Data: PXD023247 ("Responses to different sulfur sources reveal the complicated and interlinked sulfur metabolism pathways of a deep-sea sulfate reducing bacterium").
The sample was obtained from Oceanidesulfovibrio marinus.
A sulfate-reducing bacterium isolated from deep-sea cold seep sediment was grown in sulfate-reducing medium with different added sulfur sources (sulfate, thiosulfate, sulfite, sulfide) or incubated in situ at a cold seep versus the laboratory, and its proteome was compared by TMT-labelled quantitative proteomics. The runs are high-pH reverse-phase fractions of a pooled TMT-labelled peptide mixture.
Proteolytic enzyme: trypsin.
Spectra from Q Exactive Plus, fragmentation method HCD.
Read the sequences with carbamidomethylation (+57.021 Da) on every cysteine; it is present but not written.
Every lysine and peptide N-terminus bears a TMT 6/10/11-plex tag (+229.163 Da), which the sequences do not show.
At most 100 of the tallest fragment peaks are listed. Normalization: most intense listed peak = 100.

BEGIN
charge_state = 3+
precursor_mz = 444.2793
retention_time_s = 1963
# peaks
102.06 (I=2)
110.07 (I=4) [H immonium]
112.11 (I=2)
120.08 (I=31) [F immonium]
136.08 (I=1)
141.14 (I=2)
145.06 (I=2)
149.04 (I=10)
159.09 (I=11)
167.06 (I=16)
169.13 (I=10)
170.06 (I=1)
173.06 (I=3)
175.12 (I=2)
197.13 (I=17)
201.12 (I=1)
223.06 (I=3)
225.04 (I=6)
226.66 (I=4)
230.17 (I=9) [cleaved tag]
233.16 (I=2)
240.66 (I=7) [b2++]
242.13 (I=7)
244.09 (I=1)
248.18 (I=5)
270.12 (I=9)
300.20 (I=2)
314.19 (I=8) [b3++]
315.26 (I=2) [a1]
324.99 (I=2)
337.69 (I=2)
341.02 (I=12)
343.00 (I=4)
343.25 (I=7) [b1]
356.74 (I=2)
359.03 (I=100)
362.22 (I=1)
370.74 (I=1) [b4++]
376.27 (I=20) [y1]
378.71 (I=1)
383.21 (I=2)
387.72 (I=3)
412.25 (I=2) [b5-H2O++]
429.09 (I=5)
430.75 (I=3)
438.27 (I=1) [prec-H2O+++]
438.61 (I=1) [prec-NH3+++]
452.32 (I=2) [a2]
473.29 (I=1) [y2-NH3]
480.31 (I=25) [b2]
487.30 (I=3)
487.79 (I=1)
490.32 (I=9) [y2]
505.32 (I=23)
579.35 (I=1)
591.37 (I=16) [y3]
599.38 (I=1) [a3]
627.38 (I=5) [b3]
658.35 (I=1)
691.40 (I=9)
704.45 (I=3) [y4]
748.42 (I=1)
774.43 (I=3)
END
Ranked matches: {"IHFLTNK": "confident"}
Theoretical neutral mass: 1329.8175 Da
Share of listed intensity explained: 34%
Backbone bonds with an ion: 6 of 6
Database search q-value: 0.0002
Order not shown by the fragments: none